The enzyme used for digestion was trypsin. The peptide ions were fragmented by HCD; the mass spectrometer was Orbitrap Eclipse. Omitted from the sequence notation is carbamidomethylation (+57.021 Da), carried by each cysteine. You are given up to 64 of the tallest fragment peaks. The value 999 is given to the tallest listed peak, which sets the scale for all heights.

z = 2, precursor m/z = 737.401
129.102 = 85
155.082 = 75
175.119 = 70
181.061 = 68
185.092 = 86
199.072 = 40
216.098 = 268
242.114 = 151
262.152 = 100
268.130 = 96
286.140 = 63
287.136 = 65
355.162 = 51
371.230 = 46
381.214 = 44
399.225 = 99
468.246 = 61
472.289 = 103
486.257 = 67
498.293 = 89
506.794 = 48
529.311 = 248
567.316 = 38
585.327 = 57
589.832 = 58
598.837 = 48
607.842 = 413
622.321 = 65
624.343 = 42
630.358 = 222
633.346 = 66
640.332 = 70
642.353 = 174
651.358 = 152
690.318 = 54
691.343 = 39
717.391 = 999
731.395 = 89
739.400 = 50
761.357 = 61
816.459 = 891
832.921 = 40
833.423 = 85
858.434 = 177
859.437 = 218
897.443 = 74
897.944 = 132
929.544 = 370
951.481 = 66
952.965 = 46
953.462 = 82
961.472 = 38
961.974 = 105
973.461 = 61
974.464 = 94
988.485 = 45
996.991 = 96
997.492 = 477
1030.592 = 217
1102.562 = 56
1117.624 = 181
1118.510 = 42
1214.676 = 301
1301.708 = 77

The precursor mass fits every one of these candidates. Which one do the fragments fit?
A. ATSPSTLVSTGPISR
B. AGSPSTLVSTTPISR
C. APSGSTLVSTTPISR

Candidate A. How many b and y ions match? 14 for A, 5 for B and 4 for C.

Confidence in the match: 99%
Peak annotations:
| m/z | ion |
|---|---|
| 717.391 | y7+ |
| 816.459 | y8+ |
| 607.842 | y12++ |
| 929.544 | y9+ |
| 1214.676 | y12+ |
| 529.311 | y5+ |
| 630.358 | y6+ |
| 1030.592 | y10+ |
| 1117.624 | y11+ |
| 642.353 | y13-H2O++ |
| 651.358 | y13++ |
| 242.114 | b3-H2O+ |
| 472.289 | y4+ |
| 262.152 | y2+ |
| 399.225 | int. PSTL |
| 268.130 | int. TSP-H2O |
| 498.293 | int. PSTLV |
| 185.092 | int. SP |
| 1301.708 | y13+ |
| 155.082 | b2-H2O+ |
| 640.332 | b7-H2O+ |
| 175.119 | y1+ |
| 286.140 | int. TSP |
| 585.327 | int. PSTLVS |
| 739.400 | b8-H2O+ |
| 598.837 | y12-H2O++ |
| 506.794 | y10-H2O++ |